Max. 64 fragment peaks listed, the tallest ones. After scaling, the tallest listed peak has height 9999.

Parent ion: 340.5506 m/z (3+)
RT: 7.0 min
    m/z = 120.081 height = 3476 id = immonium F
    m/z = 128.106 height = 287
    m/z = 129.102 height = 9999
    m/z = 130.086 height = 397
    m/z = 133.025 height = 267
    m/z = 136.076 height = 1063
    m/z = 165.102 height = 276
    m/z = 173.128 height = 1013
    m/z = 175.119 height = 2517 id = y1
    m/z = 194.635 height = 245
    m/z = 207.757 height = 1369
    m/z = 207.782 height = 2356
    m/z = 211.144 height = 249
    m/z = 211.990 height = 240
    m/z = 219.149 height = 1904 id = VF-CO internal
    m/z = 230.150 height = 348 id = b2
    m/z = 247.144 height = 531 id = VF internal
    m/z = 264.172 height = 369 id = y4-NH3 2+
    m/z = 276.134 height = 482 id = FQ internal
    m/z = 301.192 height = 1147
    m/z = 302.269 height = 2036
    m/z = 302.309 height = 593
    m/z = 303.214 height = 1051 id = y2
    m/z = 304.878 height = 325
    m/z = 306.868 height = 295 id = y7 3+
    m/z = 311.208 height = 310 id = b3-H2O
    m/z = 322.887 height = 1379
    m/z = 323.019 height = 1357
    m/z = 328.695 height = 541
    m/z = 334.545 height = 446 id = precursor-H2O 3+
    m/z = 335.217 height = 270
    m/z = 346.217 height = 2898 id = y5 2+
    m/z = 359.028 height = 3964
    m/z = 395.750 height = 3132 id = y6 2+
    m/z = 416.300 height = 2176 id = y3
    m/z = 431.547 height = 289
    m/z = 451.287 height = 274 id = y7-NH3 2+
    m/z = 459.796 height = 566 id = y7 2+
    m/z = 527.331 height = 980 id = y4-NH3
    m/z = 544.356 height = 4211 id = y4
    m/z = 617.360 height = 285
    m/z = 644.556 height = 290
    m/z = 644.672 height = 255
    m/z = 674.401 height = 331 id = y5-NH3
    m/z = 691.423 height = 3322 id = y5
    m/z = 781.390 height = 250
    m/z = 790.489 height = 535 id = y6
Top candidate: TKVFQLKR
Confidence: 0.99
Molecular formula: C47H82N14O11
Calculated monoisotopic mass: 1018.6287 Da
Precursor mass error: +1.2 ppm
Cleavages seen: 7 of 7
Precursor neutral mass: 1018.630 Da
Order taken from the database: none

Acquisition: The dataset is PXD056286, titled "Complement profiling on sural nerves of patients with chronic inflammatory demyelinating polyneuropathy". Sample organism: Homo sapiens. Sample details: material: sural nerve. Digestion was done with trypsin. Acquisition: HCD on Q Exactive HF.